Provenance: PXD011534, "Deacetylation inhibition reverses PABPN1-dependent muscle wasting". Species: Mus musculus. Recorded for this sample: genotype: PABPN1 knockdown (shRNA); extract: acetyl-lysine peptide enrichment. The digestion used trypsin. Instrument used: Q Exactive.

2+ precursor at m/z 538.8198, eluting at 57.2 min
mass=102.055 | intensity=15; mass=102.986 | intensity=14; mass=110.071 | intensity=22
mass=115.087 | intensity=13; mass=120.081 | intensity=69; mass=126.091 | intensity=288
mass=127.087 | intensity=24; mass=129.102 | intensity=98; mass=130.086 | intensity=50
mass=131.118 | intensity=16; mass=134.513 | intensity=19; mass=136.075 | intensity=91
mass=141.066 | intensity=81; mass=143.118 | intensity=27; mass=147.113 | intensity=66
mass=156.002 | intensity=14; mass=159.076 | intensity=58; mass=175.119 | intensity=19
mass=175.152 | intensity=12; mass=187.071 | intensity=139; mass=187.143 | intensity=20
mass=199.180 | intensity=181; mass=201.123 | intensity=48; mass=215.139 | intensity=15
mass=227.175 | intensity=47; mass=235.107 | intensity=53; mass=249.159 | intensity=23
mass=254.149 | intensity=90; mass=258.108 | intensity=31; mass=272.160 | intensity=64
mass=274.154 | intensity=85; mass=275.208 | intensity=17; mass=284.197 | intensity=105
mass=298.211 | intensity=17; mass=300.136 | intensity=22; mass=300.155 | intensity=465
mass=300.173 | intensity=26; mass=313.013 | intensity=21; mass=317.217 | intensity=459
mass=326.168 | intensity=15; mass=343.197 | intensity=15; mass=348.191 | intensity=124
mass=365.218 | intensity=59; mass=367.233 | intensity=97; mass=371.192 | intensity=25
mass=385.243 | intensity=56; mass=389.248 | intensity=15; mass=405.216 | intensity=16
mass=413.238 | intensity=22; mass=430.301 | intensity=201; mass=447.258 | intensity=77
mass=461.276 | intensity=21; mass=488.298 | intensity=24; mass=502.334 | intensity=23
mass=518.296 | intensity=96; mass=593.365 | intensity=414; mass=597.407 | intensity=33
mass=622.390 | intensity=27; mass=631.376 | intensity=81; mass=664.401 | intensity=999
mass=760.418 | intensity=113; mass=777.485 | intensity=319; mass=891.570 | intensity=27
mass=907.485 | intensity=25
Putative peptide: ADLIAYLK[+42.0106]K, 99%
Molecular formula: C51H85N11O14
Theoretical neutral mass: 1075.6277 Da
Share of listed intensity explained: 80%
Protein match: Cytochrome c, somatic (Cycs, P62897)
Location: 93-101
Protein's organism: Mus musculus
Neutral mass: 1075.625 Da
Fragment annotation: {"immonium K(ac)-NH3": 126.091, "y1-H2O": 129.102, "y1-NH3": 130.086, "immonium Y": 136.075, "immonium K(ac)": 143.118, "y1": 147.113, "a2": 159.076, "b2": 187.071, "internal-LI-CO": 199.180, "internal-LI": 227.175, "internal-AY": 235.107, "a3": 272.160, "internal-LK[+42.0106]": 284.197, "internal-LIA": 298.211, "b3": 300.155, "y2": 317.217, "internal-IAY": 348.191, "a4": 385.243, "y6++": 389.248, "b4": 413.238, "y3": 430.301, "internal-YLK[+42.0106]": 447.258, "internal-LIAY": 461.276, "internal-AYLK[+42.0106]": 518.296, "y4": 593.365, "y5": 664.401, "b7": 760.418, "y6": 777.485}